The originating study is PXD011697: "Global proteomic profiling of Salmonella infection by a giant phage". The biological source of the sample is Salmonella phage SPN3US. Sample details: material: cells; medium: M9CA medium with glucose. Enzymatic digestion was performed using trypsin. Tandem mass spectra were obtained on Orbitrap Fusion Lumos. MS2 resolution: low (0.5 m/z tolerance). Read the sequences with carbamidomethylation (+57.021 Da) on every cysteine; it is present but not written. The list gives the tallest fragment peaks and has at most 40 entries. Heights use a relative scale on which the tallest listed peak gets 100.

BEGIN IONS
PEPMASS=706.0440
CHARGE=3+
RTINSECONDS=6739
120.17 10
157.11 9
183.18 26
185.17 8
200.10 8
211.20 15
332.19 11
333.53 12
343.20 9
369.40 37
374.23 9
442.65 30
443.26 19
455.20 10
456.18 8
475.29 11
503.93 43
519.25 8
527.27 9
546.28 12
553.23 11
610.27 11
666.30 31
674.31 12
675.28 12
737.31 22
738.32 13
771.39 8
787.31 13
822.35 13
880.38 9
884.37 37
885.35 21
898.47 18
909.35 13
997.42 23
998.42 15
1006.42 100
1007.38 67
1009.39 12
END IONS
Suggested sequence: PIPNMLAM(ox)LLPSFEATNLK
Probability correct: 0.99
PTMs: oxidation on M8
Elemental formula: C96H158N22O27S2
Monoisotopic mass: 2115.1108 Da
Precursor mass error: -0.3 ppm
Matched intensity: 71%
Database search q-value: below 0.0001
Source protein: Putative virion structural protein 5 (SPN3US_0051, G5DEE4)
Protein positions: 2-20
Protein's organism: Salmonella phage
Observed mass: 2115.110 Da
Order not shown by the fragments: P1-I2, P3-M5, N17-K19
Peak identities:
211.20 → b2
369.40 → b7++
374.23 → y3
442.65 → b8++
455.20 → y8++
475.29 → y4
503.93 → y9++
546.28 → y5
553.23 → b5
666.30 → b6
675.28 → y6
737.31 → b7
738.32 → b7 13C
822.35 → y7
884.37 → b8
885.35 → b8 13C
909.35 → y8
997.42 → b9
998.42 → b9 13C
1006.42 → y9
1007.38 → y9 13C